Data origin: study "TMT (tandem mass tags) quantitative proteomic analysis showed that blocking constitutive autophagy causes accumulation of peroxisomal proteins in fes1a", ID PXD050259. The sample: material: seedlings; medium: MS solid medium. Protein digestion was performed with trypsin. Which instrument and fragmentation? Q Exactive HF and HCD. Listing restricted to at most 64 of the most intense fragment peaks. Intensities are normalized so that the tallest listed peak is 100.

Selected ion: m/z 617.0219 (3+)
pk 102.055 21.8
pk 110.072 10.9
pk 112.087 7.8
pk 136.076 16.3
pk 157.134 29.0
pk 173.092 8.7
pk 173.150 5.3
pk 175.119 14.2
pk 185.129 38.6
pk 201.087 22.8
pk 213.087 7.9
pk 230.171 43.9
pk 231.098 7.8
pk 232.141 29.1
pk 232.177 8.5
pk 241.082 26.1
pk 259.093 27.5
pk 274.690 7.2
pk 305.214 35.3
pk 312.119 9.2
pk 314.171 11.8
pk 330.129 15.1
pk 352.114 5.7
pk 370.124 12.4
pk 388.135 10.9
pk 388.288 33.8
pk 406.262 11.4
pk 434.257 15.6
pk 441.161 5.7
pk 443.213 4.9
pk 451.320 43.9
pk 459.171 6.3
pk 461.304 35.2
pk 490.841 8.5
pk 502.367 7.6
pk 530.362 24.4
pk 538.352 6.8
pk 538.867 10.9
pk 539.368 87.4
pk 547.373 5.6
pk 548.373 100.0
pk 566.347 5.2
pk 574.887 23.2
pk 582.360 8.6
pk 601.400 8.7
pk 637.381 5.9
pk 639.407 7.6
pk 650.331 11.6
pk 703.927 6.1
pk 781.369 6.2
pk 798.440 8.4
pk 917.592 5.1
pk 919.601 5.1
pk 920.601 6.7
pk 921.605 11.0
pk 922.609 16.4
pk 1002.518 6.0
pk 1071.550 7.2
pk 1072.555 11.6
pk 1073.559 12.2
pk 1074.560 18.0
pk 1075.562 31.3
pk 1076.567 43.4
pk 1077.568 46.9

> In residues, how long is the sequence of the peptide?
11 residues.

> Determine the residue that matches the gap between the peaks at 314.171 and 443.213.
The gap equals 129.042 and corresponds to glutamate (E), which has a residue mass of 129.043.

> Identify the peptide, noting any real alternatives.
LAEEEEAPK[TMTpro]PK[TMTpro] 99%

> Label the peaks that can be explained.
m/z 548.37: y2+
m/z 539.37: y4++
m/z 451.32: y1+
m/z 185.13: b2+
m/z 305.21: tag ion
m/z 157.13: a2+
m/z 530.36: y2-H2O+
m/z 574.89: y5++
m/z 102.06: immonium E
m/z 330.13: int(AEE)
m/z 370.12: int(EEE-H2O)
m/z 314.17: b3+
m/z 388.14: int(EEE)
m/z 312.12: int(AEE-H2O)
m/z 601.40: int(APK[TMTpro])
m/z 490.84: y3++
m/z 639.41: y6++
m/z 274.69: y2++
m/z 459.17: int(AEEE)
m/z 703.93: y7++
m/z 443.21: b4+

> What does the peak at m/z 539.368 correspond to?
The peak at m/z 539.368 is y4++: the last 4 residues (PKPK), charge 2+.